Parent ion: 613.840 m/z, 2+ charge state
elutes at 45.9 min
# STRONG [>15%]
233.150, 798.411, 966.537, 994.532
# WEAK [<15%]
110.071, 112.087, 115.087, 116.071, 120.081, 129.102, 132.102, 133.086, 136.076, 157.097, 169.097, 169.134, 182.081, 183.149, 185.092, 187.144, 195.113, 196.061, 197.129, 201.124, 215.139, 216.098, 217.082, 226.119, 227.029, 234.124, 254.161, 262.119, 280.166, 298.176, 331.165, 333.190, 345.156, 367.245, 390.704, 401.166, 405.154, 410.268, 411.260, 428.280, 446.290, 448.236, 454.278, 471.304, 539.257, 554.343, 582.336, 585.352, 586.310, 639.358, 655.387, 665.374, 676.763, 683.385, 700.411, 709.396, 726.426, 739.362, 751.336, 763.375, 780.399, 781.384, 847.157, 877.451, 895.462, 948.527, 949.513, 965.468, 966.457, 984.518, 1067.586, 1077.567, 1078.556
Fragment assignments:
m/z 132.102: y1+
m/z 233.150: y2+
m/z 254.161: b2+
m/z 367.245: b3+
m/z 454.278: b4+
m/z 582.336: b5+
m/z 683.385: b6+
m/z 798.411: b7+
m/z 895.462: b8+
m/z 448.236: b8++
m/z 994.532: b9+
m/z 215.139: y2-H2O+
m/z 411.260: y4-H2O+
m/z 665.374: b6-H2O+
m/z 333.190: b6-H2O++
m/z 780.399: b7-H2O+
m/z 781.384: b7-NH3+
m/z 390.704: b7-H2O++
m/z 877.451: b8-H2O+
m/z 1077.567: b10-H2O+
m/z 1078.556: b10-NH3+
m/z 554.343: a5+
m/z 655.387: a6+
m/z 966.537: a9+
m/z 169.134: internal-PV-CO
m/z 197.129: internal-PV
m/z 201.124: internal-LS
m/z 216.098: internal-SQ
m/z 217.082: internal-TD
m/z 280.166: internal-PLS-H2O
m/z 298.176: internal-PLS
m/z 112.087: immonium R-NH3
Candidate: RPLSQTDPVTL (prob. 99%)
Modified residues: none; Calculated mass: 1225.6667 Da; Matched intensity: 71%; Residues the ladder does not order: R1-P2

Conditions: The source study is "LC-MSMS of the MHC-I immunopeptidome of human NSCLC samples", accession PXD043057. Source organism: Homo sapiens. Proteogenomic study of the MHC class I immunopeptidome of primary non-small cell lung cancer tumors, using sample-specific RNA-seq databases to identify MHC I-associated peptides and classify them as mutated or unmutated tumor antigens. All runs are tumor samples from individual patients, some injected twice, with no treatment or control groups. Frozen tumor tissue homogenized in CHAPS lysis buffer; MHC I complexes immunoprecipitated with W6/32 antibody beads, acid-eluted, peptides desalted on C18 stage tips; label-free nanoLC-MS/MS (C18, positive mode) on Q Exactive HF or Orbitrap Exploris 480. Sample conditions: material: lung tumor tissue; clinical group: non-small cell lung carcinoma; extract: MHC class I immunoprecipitation (W6/32), eluted peptides. The peptides went into the measurement without being digested by a protease.